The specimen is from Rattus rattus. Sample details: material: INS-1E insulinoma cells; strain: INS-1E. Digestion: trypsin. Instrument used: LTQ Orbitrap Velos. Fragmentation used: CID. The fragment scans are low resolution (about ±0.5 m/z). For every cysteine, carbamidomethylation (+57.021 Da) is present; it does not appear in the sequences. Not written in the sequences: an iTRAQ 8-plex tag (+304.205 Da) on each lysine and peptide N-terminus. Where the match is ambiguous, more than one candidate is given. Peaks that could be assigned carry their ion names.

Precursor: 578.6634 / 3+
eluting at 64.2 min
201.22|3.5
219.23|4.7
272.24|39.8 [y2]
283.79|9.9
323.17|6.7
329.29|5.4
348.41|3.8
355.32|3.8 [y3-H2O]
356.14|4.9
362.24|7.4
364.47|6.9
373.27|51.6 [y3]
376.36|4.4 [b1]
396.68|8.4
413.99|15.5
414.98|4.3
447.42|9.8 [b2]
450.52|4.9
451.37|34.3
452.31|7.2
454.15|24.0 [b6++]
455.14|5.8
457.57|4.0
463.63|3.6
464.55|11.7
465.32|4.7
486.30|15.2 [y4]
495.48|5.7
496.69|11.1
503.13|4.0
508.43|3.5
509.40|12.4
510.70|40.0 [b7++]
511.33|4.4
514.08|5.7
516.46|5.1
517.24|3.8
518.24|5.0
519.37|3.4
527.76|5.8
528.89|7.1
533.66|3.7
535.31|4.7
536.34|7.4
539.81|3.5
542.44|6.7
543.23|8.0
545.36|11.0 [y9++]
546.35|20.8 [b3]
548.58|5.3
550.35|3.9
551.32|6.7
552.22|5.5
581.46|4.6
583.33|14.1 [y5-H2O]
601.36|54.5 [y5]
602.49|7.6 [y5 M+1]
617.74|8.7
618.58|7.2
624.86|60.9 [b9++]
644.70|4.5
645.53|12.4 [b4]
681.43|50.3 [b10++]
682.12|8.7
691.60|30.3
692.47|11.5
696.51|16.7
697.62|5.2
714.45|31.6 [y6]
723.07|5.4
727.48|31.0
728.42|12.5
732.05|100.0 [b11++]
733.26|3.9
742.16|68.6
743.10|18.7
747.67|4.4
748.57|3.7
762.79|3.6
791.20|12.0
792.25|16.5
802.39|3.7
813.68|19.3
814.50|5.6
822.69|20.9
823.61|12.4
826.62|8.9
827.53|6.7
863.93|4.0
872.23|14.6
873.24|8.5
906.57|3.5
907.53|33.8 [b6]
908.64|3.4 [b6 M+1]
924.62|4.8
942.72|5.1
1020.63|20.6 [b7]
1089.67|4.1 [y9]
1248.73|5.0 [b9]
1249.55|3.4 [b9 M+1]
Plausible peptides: {"AAVVM(+15.99)DLIDLTPR": "99%"}
PTMs: oxidation on M5; Molecular formula: C69[13C]7H132N19[15N]O23S; Calculated mass: 1732.9700 Da; Precursor mass error: -0.9 ppm; Source protein: Histone-lysine N-methyltransferase, H3 lysine-36 specific (Nsd1, A0A8I6AMN8); Measured neutral mass: 1732.968 Da; Order not fixed by the main ion series: M5-D6, P12-R13